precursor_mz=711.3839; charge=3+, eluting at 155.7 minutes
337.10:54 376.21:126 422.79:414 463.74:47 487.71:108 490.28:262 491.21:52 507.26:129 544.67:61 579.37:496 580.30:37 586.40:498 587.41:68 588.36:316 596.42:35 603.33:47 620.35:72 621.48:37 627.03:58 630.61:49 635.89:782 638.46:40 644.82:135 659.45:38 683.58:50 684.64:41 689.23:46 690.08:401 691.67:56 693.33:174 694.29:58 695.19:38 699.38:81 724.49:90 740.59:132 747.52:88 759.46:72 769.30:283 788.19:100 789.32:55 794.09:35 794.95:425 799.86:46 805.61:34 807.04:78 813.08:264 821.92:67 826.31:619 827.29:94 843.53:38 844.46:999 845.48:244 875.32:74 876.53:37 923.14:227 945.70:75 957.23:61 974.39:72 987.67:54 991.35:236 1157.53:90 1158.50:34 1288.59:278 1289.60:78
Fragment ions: y1 (376.21); y2 (490.28); y3 (603.33); y5 (747.52); y6 (844.46); y6^2+ (422.79); b6 (875.32); b7 (974.39); b7^2+ (487.71); b8^2+ (544.67); b9^2+ (588.36); b10 (1288.59); b10^2+ (644.82); b14^2+ (821.92); y10-H2O^2+ (620.35); b9-H2O (1157.53); b9-H2O^2+ (579.37); b10-H2O^2+ (635.89); b14-H2O^2+ (813.08); y11^2+ or b11^2+ (693.33); y2 13C (491.21); y6 13C (845.48); b10 13C (1289.60)
Likeliest peptide: (+229.16)-DICEGQVNSLPGSINK(+229.16) [near certain]
Modified residues: a TMT 6/10/11-plex tag on the N-terminus and a TMT 6/10/11-plex tag on K16 | Intensity explained: 53% | Species: Mus musculus | Precursor neutral mass: 2131.130 Da

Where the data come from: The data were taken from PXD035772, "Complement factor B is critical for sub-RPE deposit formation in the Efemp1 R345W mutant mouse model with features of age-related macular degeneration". Source species: Mus musculus. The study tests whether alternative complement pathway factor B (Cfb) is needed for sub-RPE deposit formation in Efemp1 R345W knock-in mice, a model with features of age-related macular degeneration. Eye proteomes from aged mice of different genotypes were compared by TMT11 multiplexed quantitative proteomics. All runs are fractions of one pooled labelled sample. Cleavage enzyme: trypsin. Instrument and fragmentation method: Orbitrap Fusion Lumos, CID. Expect fragment mass errors of up to 0.5 m/z.